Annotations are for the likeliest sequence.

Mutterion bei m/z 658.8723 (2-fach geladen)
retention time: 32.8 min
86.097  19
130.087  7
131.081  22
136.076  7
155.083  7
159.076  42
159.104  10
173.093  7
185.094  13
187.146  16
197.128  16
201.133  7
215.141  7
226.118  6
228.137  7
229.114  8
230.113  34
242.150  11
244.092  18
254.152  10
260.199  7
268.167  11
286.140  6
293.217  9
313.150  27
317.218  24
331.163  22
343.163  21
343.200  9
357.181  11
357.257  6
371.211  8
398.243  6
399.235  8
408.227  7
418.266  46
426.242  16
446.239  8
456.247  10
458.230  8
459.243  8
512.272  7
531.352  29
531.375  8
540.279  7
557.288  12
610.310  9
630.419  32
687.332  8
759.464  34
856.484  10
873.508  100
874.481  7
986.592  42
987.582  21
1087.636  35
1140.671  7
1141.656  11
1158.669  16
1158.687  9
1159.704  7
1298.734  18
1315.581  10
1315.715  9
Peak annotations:
  260.199 y2 +IK
  317.218 y3 +G
  418.266 y4 +T
  531.352 y5 +I
  630.419 y6 +V
  759.464 y7 +E
  873.508 y8 +N
  986.592 y9 +L
  1087.636 y10 +T
  1158.669 y11 +A
  159.076 b2 +SA
  230.113 b3 +A
  331.163 b4 +T
  687.332 b7 +LNE
  130.087 y1-NH3
  856.484 y8-NH3
  1140.671 y11-H2O
  1141.656 y11-NH3
  313.150 b4-H2O
  426.242 b5-H2O
  540.279 b6-H2O
  131.081 a2
  155.083 internal AT-H2O
  173.093 internal AT
  197.128 internal TL-H2O
  215.141 internal TL
  244.092 internal NE
  343.163 internal NEV
  456.247 internal LNEV
  86.097 imm(L/I)
Potential peptides:
* SAATLNEVITGIK, 0.99
Modifications: none; Chemical formula: C57H101N15O20; Monoisotopic mass: 1315.7347 Da; Precursor error: -3.6 ppm; Neutral mass: 1315.730 Da

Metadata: Origin (species): Schistosoma haematobium. The sample: run type: fraction series; strain: Egyptian strain; extract: OFFGEL fraction, trypsin digest; fraction: 9. Proteolysis was carried out with trypsin. Data were collected on TripleTOF 5600.